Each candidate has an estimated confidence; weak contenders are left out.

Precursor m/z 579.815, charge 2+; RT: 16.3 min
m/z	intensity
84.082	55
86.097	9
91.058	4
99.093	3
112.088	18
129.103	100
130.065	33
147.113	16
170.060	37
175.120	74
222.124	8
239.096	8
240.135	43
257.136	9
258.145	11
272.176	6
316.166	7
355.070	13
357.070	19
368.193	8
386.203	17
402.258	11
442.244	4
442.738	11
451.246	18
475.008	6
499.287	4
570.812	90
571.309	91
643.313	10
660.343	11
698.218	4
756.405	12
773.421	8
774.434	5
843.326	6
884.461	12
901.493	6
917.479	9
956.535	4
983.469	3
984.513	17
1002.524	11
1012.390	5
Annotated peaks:
* 175.120 = y1 +R
* 402.258 = y3 +AR
* 660.343 = y5 +EE
* 773.421 = y6 +L
* 901.493 = y7 +Q
* 451.246 = y7 2+
* 258.145 = b2 +EK
* 386.203 = b3 +Q
* 499.287 = b4 +L
* 984.513 = b8
* 643.313 = y5-NH3
* 756.405 = y6-NH3
* 884.461 = y7-NH3
* 442.244 = y7-H2O 2+
* 442.738 = y7-NH3 2+
* 240.135 = b2-H2O
* 368.193 = b3-H2O
* 570.812 = p-H2O 2+
* 571.309 = p-NH3 2+
* 84.082 = immonium K-NH3
* 86.097 = immonium L/I
* 112.088 = immonium R-NH3
Proposed sequence: EKQLEEARR [95%]
Modified residues: none
Molecular formula: C47H83N17O17
Calculated mass: 1157.6153 Da
Explained intensity: 63%
Measured neutral mass: 1157.615 Da
Order taken from the database: E1-K2, A7-R8

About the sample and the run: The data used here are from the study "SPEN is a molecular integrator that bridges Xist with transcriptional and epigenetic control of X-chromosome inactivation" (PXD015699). organism=Mus musculus. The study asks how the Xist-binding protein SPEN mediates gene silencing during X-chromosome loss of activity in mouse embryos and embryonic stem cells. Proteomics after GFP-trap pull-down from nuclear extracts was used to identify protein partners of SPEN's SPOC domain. Sample conditions: material: nuclear extract; extract: GFP-trap immunoprecipitate. Protease used: trypsin. Peptides were fragmented with HCD and the spectra were recorded on Q Exactive HF-X.